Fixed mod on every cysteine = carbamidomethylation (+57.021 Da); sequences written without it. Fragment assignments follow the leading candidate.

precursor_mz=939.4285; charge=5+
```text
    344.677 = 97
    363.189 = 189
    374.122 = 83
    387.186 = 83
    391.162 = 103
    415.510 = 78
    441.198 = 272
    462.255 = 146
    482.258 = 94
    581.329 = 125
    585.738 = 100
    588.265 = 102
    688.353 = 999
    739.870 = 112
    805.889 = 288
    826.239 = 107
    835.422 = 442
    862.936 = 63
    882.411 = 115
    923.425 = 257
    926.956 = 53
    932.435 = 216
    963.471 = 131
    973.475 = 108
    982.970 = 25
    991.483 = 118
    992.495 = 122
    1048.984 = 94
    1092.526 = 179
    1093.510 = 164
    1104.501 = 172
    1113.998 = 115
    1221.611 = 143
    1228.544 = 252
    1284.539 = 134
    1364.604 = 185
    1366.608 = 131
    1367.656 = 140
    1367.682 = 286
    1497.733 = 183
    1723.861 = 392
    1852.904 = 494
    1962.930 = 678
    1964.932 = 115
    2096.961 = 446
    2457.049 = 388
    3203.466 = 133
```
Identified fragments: y6 at 688.35; b17 at 1962.93; y15 at 1852.90; y17 at 2096.96; y7 at 835.42; y14 at 1723.86; y13 2+ at 805.89; y11 at 1367.68; int. PEVD at 441.20; b16-H2O 2+ at 923.43; y20 2+ at 1228.54; b16 2+ at 932.44; y3 at 363.19; b12 at 1364.60; y9 at 1092.53; y18-H2O 2+ at 1104.50; y4 at 462.26; y8 at 963.47; b5-H2O at 581.33; y16 2+ at 991.48; b8-H2O at 882.41; y16-NH3 at 1964.93; y12-H2O 2+ at 739.87; int. FQD at 391.16; y6 2+ at 344.68; y17 2+ at 1048.98; b4-H2O at 482.26; b3 at 387.19; int. EDE at 374.12; y15 2+ at 926.96; y16-NH3 2+ at 982.97
First choice: EKELVGDEFTTDQDKQVFQDDEDEEINEFKEQFPEVDTK
ID confidence: good
Other possibilities: n/a
PTMs: none
Molecular formula: C203H302N48O80
Bond coverage: 17 of 38
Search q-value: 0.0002
Protein: Clathrin light chain (CLC1, Q5AMQ2)
Protein's organism: Candida albicans
Measured neutral mass: 4692.106 Da

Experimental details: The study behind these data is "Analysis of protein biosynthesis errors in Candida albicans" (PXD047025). Species of origin: Candida albicans. Sample conditions: strain: T0; genotype: wild type; material: cells; medium: YPD; time: exponential phase (OD 1.0-1.5). The enzyme used for digestion was trypsin. Data were collected on Q Exactive.